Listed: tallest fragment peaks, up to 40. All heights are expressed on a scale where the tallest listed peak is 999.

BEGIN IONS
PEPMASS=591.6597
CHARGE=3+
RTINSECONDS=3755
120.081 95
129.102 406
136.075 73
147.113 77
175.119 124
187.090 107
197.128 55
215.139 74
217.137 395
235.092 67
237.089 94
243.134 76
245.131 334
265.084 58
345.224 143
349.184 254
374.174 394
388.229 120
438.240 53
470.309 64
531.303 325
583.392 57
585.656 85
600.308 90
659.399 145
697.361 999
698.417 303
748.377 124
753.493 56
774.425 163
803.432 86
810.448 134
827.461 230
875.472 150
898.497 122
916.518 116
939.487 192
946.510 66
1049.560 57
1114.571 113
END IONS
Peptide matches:
- LRTVLDEATDKWGIR: 0.98
Chemical formula: C78H129N23O24 | Mass error: -0.5 ppm | Bonds covered: 10 of 14 | Protein match: Membrane protease subunit, stomatin/prohibitin (Ferpe_0943, H9UC10) | Order not shown by the fragments: L1-V4, G13-I14
Marked peaks: {"y1": 175.119, "y3": 345.224, "y7^2+": 438.240, "b4": 470.309, "y4": 531.303, "b5": 583.392, "prec-H2O^3+": 585.656, "y5": 659.399, "b6": 698.417, "y6": 774.425, "b7": 827.461, "y7": 875.472, "b8": 898.497, "y8": 946.510, "b10": 1114.571}
Probably co-isolated: MLEIPPDVGGR (2+, m/z 592.31): b2 245.131, b3 374.174, y4 388.229, y6 600.308, y7 697.361, y8 810.448, y9 939.487

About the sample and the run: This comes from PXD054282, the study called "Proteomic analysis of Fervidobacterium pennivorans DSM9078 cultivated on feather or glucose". Species of origin: Fervidobacterium pennivorans DSM 9078. Experimental condition: strain: DSM 9078; genome: CP003260. The proteins were cleaved with trypsin. What were the spectra measured on? Orbitrap Exploris 480.